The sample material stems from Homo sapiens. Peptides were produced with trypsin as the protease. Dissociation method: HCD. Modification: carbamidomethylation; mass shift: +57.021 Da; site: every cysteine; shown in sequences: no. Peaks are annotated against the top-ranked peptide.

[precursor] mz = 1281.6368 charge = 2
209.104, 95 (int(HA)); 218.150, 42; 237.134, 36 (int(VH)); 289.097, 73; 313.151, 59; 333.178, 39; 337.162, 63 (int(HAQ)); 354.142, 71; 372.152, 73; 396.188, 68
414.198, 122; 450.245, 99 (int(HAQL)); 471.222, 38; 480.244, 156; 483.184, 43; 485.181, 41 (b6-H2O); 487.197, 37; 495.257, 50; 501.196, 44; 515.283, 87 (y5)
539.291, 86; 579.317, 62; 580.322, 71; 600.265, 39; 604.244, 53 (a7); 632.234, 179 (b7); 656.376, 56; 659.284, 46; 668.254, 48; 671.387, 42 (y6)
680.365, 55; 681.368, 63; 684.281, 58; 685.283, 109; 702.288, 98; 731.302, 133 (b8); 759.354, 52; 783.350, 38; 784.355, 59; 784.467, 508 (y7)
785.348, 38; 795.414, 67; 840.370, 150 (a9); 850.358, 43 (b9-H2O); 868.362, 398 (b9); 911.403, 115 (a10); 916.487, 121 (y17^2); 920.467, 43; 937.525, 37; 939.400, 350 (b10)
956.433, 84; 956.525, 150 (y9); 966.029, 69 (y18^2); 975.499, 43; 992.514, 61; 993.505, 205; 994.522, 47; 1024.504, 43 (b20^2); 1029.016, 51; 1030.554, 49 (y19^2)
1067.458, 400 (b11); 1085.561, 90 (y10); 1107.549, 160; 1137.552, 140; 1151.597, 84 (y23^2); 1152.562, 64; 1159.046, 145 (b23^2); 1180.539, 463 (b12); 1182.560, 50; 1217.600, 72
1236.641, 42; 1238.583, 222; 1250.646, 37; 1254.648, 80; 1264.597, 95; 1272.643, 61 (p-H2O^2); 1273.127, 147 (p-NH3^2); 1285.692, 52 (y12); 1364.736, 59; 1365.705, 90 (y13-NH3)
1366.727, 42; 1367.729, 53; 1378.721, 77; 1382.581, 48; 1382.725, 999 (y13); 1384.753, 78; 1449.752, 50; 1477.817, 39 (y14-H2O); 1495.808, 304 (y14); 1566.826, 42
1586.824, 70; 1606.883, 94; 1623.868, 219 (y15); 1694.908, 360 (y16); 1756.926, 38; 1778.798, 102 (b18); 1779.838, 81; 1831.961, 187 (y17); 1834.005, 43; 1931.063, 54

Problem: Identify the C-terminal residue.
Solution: Lysine (K)

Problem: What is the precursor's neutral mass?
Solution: Neutral mass = 2 × (m/z − 1.00728) = 2561.259 Da.

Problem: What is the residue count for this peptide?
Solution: 25 residues long.

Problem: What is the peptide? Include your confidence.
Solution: MEGGGAEVHAQLPSLEGDLRGPDVK
Est. probability: 99%
Other possibilities: none found

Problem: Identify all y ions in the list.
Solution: y5, y6, y7, y9, y10, y12, y13, y14, y15, y16, y17, y18, y19 and y23.